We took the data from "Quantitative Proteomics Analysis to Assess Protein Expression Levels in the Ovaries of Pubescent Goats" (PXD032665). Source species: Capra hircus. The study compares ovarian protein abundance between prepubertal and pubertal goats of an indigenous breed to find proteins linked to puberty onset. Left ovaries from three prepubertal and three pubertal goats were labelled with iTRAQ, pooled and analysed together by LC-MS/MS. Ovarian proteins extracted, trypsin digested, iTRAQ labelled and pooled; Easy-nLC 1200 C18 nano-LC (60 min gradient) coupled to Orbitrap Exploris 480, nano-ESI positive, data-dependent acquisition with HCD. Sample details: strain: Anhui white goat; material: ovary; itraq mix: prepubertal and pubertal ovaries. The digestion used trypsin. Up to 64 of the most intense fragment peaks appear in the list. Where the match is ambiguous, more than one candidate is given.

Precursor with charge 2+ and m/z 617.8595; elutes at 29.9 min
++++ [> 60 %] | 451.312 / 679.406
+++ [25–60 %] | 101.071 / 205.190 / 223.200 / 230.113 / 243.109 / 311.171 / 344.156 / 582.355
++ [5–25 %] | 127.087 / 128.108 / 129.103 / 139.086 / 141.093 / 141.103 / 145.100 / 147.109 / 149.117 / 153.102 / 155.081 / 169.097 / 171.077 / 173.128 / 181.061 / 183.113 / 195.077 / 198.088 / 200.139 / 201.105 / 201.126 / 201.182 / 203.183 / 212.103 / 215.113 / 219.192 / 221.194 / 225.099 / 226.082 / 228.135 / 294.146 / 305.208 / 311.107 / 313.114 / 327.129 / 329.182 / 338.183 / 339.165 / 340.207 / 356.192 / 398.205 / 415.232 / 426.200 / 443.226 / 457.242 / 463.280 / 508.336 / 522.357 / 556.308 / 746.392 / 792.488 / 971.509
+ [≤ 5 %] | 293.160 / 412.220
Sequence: VTQNLPMK(itraq8) (confidence 0.99)
Modified residues: an iTRAQ 8-plex tag on K8
Monoisotopic mass: 1233.7058 Da
Bond coverage: 6 of 7
Observed mass: 1233.704 Da
Order taken from the database: V1-T2
What each peak is: imm. Q at 101.071, a(2) at 173.128, b(2)-H2O at 183.113, b(2) at 201.126, b(3)-H2O at 311.171, b(3) at 329.182, internal TQN at 344.156, internal QNL at 356.192, b(4)-NH3 at 426.200, b(4) at 443.226, y(1) at 451.312, internal TQNL at 457.242, b(5) at 556.308, y(2) at 582.355, y(3) at 679.406, y(4) at 792.488